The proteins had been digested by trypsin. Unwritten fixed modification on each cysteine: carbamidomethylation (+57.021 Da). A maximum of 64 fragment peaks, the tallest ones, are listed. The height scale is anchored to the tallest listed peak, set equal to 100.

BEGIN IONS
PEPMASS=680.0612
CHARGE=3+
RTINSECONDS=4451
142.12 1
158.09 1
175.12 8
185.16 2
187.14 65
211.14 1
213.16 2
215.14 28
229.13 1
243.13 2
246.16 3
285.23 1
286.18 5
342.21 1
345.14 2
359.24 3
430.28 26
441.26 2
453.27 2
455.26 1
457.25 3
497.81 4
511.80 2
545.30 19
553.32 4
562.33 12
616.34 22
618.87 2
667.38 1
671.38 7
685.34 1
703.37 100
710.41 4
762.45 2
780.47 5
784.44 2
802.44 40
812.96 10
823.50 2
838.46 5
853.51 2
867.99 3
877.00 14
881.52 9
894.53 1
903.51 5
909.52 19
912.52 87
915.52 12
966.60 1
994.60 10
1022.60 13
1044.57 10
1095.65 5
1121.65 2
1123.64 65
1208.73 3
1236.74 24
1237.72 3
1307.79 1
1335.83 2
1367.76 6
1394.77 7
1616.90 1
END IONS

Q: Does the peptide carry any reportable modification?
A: The answer is no.

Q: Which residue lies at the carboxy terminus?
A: R (arginine).

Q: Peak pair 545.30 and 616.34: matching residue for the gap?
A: Peak-to-peak difference 71.04; matches alanine (A), residue mass 71.04.

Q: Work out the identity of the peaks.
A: 175.12 y1; 246.16 y2; 359.24 y3; 430.28 y4; 545.30 y5; 616.34 y6; 703.37 y7; 802.44 y8; 915.52 y9; 1044.57 y10; 762.45 y14++; 812.96 y15++; 877.00 y16++; 912.52 y17++; 215.14 b2; 286.18 b3; 671.38 b6; 881.52 b8; 441.26 b8++; 994.60 b9; 497.81 b9++; 1123.64 b10; 562.33 b10++; 1236.74 b11; 618.87 b11++; 158.09 y1-NH3; 229.13 y2-NH3; 342.21 y3-NH3; 784.44 y8-H2O; 867.99 y16-H2O++; 903.51 y17-H2O++; 553.32 b10-H2O++; 187.14 a2; 1095.65 a10; 185.16 int LV-CO; 211.14 int PL; 213.16 int LV; 243.13 int LE; 345.14 int SADA; 453.27 int PLLE; 457.25 int AQTR

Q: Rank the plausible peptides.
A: TLAQTRPLLELVSADALAR
Conf.: confident

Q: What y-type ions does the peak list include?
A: y1, y2, y3, y4, y5, y6, y7, y8, y9, y10, y14, y15, y16 and y17.

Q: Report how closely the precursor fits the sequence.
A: Error in ppm: +1.7 (calculated m/z 680.0600).

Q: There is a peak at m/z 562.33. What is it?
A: At m/z 562.33 the ion is b10++, which denotes the first 10 residues (TLAQTRPLLE), charge 2+.

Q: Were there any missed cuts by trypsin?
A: Zero missed sites.